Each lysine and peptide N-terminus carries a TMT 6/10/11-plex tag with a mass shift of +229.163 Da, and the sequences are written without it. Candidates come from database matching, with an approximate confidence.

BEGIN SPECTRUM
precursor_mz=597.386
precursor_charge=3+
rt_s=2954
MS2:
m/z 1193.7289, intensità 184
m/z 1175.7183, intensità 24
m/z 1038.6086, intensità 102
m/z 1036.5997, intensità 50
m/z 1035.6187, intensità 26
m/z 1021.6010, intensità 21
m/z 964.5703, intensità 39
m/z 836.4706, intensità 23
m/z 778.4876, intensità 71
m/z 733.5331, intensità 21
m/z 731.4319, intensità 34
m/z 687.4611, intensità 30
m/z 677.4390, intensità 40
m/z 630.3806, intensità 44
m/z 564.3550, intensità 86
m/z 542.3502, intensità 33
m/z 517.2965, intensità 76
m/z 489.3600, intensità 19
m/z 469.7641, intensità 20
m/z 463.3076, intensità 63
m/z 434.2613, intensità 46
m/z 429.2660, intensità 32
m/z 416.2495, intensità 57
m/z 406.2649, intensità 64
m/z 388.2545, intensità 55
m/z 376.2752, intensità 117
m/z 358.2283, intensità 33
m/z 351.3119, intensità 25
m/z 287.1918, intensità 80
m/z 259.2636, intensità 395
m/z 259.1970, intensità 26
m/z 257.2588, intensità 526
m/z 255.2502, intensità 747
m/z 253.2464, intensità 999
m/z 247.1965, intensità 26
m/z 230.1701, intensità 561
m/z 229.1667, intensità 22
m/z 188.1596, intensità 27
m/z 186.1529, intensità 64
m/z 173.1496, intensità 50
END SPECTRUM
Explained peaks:
- 376.2752: y1 +K
- 733.5331: y2 +K
- 358.2283: b1 +Q
- 429.2660: b2 +A
- 542.3502: b3 +L
- 230.1701: cleaved tag
Likeliest peptide: QALISLSDKK
Confidence: uncertain
Could also be: QALLSLSDKK (uncertain)
I/L variants: identical fragment masses.

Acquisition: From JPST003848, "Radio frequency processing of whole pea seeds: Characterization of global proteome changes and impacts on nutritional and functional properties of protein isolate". Organism(s): Lathyrus oleraceus subsp. oleraceus. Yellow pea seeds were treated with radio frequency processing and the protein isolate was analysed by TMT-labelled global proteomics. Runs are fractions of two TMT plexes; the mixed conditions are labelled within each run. Sample conditions: material: seed protein isolate. Digest: trypsin. Measurements were performed with Q Exactive as the instrument.